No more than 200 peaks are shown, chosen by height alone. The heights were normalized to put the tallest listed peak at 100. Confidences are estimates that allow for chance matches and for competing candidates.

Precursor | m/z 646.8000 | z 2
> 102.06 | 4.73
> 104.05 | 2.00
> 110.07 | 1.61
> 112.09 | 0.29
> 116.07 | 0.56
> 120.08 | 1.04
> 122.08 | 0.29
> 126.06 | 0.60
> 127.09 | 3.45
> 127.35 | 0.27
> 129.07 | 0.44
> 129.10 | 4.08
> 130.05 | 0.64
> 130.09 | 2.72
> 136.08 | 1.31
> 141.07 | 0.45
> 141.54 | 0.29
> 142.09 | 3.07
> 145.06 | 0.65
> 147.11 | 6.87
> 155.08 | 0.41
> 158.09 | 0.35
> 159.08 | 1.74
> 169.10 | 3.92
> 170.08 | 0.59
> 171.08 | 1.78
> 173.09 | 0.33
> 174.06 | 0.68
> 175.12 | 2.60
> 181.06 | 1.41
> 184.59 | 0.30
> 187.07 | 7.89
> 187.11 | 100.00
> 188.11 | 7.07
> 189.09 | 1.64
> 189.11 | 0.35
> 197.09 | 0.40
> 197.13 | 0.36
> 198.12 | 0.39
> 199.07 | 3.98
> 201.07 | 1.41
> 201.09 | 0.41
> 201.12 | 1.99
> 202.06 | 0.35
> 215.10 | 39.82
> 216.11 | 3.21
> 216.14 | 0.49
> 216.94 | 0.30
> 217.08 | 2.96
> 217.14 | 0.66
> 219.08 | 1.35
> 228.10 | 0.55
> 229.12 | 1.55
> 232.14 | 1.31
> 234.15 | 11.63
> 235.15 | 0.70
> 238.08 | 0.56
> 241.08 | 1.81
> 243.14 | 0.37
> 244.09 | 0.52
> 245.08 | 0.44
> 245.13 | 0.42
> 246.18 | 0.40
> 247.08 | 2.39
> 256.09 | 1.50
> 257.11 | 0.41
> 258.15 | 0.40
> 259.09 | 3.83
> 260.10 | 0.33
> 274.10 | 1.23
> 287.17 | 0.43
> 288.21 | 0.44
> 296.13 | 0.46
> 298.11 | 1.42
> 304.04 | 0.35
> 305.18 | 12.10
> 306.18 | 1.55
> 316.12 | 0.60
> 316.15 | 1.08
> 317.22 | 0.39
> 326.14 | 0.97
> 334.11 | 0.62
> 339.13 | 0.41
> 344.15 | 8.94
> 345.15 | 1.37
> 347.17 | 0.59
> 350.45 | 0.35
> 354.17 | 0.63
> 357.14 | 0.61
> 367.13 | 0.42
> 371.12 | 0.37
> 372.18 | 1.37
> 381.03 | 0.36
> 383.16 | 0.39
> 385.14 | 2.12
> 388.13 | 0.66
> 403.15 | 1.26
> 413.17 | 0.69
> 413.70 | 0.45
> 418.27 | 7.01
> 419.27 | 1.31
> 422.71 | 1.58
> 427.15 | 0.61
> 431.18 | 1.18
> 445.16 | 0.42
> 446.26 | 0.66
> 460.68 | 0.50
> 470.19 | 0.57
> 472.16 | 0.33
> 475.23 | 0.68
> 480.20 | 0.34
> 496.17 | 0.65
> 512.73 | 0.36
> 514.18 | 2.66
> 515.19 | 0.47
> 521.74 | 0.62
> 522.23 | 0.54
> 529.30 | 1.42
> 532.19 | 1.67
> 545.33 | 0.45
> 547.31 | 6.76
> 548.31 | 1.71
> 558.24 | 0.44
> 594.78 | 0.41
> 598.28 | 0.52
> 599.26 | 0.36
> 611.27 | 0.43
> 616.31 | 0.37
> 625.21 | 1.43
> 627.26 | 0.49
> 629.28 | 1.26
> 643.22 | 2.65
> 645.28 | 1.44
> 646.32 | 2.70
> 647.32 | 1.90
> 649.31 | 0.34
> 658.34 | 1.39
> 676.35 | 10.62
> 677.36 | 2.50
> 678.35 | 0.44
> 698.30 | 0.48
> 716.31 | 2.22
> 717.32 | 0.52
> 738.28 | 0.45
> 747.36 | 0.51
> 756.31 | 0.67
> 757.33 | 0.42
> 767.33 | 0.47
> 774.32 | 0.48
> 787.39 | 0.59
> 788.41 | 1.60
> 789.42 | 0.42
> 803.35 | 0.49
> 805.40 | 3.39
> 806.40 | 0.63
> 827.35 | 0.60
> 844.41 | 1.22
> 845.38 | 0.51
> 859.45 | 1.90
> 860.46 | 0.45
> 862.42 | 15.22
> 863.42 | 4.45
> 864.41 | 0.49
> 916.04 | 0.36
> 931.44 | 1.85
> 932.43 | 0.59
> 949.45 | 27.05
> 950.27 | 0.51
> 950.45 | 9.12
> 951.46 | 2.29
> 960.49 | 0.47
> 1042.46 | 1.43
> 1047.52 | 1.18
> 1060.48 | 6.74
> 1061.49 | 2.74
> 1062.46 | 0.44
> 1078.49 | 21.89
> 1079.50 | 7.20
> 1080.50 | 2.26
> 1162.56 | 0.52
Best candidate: N(deam)VESGEEELASK [secure, 99%]
Molecular formula: C52H85N13O25
Intensity explained: 81%
What each peak is: 102.06 [imm E]; 129.10 [y1-H2O]; 130.09 [y1-NH3]; 141.07 [internal AS-H2O]; 145.06 [internal SG]; 147.11 [y1]; 159.08 [internal AS]; 187.07 [internal GE]; 187.11 [a2]; 188.11 [a2 isotope]; 189.09 [internal ES-CO]; 189.11 [a2 2nd isotope]; 197.09 [b2-H2O]; 199.07 [internal ES-H2O]; 201.12 [internal VE-CO]; 215.10 [b2]; 216.11 [b2 isotope]; 216.14 [y2-H2O]; 217.08 [internal ES]; 229.12 [internal VE]; 234.15 [y2]; 235.15 [y2 isotope]; 241.08 [internal EE-H2O]; 243.14 [internal EL]; 256.09 [internal ESG-H2O]; 259.09 [internal EE]; 260.10 [internal EE isotope]; 274.10 [internal ESG]; 287.17 [y3-H2O]; 298.11 [internal GEE-H2O]; 305.18 [y3]; 306.18 [y3 isotope]; 316.12 [internal GEE]; 316.15 [a3]; 326.14 [b3-H2O]; 344.15 [b3]; 345.15 [b3 isotope]; 354.17 [internal EEL-H2O]; 372.18 [internal EEL]; 388.13 [internal EEE]; 413.17 [b4-H2O]; 418.27 [y4]; 419.27 [y4 isotope]; 422.71 [y8-H2O^2+]; 431.18 [b4]; 445.16 [internal GEEE]; 470.19 [b5-H2O]; 475.23 [y9^2+]; 529.30 [y5-H2O]; 547.31 [y5]; 548.31 [y5 isotope]; 658.34 [y6-H2O]; 676.35 [y6]; 677.36 [y6 isotope]; 787.39 [y7-H2O]; 805.40 [y7]; 806.40 [y7 isotope]; 844.41 [y8-H2O]; 862.42 [y8]; 863.42 [y8 isotope]; 931.44 [y9-H2O]; 932.43 [y9-NH3]; 949.45 [y9]; 950.45 [y9 isotope]; 951.46 [y9 2nd isotope]; 1060.48 [y10-H2O]; 1061.49 [y10-H2O isotope]; 1078.49 [y10]; 1079.50 [y10 isotope]; 1080.50 [y10 2nd isotope]

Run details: Sample origin: Homo sapiens. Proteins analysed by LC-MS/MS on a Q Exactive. Recorded for this sample: method: Q Exactive, LC-MS/MS. The enzyme used for digestion was trypsin. For these spectra the fragmentation method was HCD.